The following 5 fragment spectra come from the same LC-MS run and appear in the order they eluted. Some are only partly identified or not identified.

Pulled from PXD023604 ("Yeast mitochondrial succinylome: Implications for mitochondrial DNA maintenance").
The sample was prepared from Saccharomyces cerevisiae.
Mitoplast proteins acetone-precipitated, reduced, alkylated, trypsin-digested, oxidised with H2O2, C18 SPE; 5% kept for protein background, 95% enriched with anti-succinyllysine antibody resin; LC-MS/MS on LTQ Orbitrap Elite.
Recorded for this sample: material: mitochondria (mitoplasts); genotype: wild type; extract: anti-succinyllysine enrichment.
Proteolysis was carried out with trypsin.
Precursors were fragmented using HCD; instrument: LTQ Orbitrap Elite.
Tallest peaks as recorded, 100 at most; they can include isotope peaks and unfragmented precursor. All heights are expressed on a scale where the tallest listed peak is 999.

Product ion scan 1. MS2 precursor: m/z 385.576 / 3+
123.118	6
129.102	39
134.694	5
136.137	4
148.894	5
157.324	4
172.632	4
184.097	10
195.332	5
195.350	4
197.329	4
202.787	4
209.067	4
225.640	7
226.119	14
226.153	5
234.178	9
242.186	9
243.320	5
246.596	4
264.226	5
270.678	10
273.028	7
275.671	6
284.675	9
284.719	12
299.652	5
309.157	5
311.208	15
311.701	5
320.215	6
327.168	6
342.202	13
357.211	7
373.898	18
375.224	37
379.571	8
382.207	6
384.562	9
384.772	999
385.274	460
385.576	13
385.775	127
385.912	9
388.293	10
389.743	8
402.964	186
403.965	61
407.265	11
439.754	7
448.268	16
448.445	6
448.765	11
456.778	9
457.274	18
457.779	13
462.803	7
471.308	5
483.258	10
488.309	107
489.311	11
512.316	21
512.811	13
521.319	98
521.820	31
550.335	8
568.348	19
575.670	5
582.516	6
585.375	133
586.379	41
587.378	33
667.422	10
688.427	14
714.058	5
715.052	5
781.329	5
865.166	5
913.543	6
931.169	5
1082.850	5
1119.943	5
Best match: IKPQTVIK(+100.02)K - firm
Bond coverage: 6 of 8
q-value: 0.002
Labelled peaks: 375.224: y2, 488.309: y3, 688.427: y5, 913.543: y7, 457.274: y7^2, 521.319: y8^2, 242.186: b2, 568.348: b5, 284.675: b5^2, 667.422: b6, 129.102: y1-H2O, 448.268: y7-H2O^2, 512.316: y8-H2O^2, 512.811: y8-NH3^2, 225.640: b4-NH3^2, 550.335: b5-H2O, 275.671: b5-H2O^2, 379.571: precursor-H2O^3, 385.576: precursor^3, 309.157: int(PQT-H2O), 327.168: int(PQT), 385.912: precursor^3 iso1, 457.779: y7^2 iso1, 489.311: y3 iso1, 521.820: y8^2 iso1

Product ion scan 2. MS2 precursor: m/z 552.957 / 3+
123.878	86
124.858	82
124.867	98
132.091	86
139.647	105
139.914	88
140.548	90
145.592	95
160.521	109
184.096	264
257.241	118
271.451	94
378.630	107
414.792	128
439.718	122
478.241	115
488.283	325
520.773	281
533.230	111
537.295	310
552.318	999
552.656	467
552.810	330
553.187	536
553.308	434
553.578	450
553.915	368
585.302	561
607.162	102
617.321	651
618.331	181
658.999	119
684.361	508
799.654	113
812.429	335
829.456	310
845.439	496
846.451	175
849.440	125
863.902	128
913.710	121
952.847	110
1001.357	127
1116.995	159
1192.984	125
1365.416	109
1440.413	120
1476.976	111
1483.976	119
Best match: VRAEEVQK(+100.02)EELAR - good
Bond coverage: 5 of 12
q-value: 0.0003
Labelled peaks: 488.283: y4, 617.321: y5, 845.439: y6, 585.302: b5, 684.361: b6, 812.429: b7, 520.773: b8^2, 478.241: y7-H2O^2

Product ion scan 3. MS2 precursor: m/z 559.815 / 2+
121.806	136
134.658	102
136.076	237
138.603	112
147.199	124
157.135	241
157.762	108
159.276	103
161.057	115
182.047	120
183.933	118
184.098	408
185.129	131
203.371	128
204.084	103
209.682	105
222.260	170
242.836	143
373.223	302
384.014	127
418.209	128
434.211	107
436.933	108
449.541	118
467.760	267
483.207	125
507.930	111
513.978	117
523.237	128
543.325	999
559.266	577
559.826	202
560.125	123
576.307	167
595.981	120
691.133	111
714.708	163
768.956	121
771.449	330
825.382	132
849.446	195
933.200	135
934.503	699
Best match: ALYK(+100.02)GITPR - firm
Bond coverage: 4 of 8
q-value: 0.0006
Labelled peaks: 373.223: y3, 543.325: y5, 771.449: y6, 934.503: y7, 467.760: y7^2, 185.129: b2, 576.307: b4, 157.135: a2, 136.076: immonium Y

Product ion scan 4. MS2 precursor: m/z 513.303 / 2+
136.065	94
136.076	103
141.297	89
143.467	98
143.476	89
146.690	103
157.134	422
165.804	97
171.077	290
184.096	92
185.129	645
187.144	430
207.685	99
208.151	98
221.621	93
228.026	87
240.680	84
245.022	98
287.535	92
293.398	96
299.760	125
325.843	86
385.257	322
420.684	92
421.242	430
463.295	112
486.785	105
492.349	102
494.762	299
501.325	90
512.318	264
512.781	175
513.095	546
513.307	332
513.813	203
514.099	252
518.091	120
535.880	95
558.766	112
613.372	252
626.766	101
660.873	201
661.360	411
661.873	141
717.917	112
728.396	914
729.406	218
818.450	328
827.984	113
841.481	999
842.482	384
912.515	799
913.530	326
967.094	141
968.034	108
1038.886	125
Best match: IAIDK(+100.02)PIR - firm
Bond coverage: 5 of 7
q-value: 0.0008
Labelled peaks: 385.257: y3, 613.372: y4, 728.396: y5, 841.481: y6, 421.242: y6^2, 912.515: y7, 185.129: b2, 157.134: a2, 513.307: precursor^2, 513.813: precursor^2 iso1, 842.482: y6 iso1

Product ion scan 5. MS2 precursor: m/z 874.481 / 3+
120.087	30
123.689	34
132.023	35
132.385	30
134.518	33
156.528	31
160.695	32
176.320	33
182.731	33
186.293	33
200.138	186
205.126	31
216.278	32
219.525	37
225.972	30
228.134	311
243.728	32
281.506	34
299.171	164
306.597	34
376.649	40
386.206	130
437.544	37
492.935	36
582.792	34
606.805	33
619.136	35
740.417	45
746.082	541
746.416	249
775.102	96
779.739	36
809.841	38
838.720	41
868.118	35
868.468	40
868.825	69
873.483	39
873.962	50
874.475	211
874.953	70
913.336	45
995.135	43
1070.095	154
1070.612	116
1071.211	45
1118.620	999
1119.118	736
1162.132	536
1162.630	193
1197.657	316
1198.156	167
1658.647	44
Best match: NLASPPNNPIYGLELK(+100.02)STIPVKR - speculative; alternatively NLASPPNNPIYGLELKSTIPVK(+100.02)R - speculative
Labelled peaks (top candidate): 1070.095: y18^2, 1118.620: y19^2, 1162.132: y20^2, 1197.657: y21^2, 228.134: b2, 299.171: b3, 386.206: b4, 200.138: a2, 1119.118: y19^2 iso1, 1162.630: y20^2 iso1, 1198.156: y21^2 iso1